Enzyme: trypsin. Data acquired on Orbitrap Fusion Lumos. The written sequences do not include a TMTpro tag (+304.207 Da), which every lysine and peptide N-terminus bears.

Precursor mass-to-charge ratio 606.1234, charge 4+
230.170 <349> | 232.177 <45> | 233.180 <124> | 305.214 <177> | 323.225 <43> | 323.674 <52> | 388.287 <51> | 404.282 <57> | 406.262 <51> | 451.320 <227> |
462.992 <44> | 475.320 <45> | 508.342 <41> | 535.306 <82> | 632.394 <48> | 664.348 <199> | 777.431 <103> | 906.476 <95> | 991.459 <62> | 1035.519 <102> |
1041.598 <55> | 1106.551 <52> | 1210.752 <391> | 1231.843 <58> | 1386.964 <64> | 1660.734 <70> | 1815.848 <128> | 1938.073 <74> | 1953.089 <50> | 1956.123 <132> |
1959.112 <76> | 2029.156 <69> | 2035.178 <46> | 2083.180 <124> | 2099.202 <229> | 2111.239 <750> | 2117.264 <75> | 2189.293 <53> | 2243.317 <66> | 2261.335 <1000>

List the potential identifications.
  TEELEEAKKK | 99%

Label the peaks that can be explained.
y1 451.320
y4 1386.964
y4+++ 462.992
b1 406.262
b2 535.306
b3 664.348
b4 777.431
b5 906.476
b6 1035.519
b7 1106.551
cleaved tag 305.214

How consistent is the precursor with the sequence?
The m/z calculates to 606.1231, so the error is +0.5 ppm.